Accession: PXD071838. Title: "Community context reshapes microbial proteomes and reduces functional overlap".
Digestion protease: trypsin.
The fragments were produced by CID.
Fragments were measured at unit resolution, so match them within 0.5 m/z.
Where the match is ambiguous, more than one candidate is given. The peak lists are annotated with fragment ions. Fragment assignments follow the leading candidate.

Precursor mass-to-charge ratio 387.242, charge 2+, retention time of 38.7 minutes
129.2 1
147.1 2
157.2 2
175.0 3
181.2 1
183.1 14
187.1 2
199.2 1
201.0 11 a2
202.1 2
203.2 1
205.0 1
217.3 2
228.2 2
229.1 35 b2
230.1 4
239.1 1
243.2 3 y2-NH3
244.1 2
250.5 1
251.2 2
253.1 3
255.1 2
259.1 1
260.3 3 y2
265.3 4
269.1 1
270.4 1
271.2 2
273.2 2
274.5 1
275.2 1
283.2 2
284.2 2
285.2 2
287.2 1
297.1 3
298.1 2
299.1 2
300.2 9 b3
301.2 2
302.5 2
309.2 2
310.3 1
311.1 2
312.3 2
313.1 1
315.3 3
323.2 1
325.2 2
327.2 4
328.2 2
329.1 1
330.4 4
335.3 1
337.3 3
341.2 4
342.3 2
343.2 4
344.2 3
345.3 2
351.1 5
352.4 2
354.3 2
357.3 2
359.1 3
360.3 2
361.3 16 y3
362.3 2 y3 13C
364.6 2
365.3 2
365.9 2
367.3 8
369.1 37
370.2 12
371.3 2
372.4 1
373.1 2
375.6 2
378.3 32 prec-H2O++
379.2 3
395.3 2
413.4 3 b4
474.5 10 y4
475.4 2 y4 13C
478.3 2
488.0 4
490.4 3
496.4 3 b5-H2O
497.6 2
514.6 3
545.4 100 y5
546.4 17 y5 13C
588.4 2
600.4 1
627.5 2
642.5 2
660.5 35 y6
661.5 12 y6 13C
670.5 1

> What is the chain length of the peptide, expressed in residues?
Residue count: 7.

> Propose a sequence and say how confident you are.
{"LDAITIK": 0.98}

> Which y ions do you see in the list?
y2, y3, y4, y5 and y6.

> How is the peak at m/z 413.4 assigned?
The signal at m/z 413.4 is annotated b4: the first 4 residues (LDAI), charge 1+.

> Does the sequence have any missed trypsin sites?
Missed sites: 0.